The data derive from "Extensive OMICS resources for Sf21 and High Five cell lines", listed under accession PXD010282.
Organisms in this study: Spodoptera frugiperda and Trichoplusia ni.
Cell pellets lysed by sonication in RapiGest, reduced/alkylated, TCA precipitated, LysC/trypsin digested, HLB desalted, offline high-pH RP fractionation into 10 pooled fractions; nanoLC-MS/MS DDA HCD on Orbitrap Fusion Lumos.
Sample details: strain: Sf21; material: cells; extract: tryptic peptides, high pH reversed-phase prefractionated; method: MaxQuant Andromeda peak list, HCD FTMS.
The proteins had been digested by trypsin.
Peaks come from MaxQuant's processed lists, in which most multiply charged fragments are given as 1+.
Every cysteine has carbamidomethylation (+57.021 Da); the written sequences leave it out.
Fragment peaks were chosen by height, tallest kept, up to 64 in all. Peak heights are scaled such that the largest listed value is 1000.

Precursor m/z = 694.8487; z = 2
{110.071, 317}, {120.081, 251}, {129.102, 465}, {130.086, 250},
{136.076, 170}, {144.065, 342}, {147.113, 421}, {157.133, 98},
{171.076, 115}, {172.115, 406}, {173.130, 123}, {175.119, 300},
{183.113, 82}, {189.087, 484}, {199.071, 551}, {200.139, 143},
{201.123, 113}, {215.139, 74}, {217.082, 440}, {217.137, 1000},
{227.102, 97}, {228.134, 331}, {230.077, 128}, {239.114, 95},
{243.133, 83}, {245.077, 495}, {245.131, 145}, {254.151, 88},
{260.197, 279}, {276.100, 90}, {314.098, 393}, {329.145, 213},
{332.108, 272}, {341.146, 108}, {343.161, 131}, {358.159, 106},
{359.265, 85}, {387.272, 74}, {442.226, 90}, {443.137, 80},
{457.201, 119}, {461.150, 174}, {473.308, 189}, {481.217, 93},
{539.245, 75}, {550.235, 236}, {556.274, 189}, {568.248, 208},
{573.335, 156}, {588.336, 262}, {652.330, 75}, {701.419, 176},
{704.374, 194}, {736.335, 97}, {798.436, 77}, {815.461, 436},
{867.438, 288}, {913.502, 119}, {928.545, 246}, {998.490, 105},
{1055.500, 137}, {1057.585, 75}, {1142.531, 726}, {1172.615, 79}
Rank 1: DTDELNIDNVIK (99%)
Modified residues: none; Matched intensity: 43%; Measured neutral mass: 1387.683 Da; Order not fixed by the main ion series: D1-T2
Peak labels: 147.113: y1, 260.197: y2, 359.265: y3, 473.308: y4, 588.336: y5, 701.419: y6, 815.461: y7, 928.545: y8, 1057.585: y9, 1172.615: y10, 217.082: b2, 332.108: b3, 461.150: b4, 129.102: y1-18, 130.086: y1-17, 798.436: y7-17, 199.071: b2-18, 314.098: b3-18, 443.137: b4-18, 189.087: a2, 329.145: internal-DNV, 343.161: internal-NID, 358.159: internal-DEL, 442.226: internal-IDNV, 457.201: internal-NIDN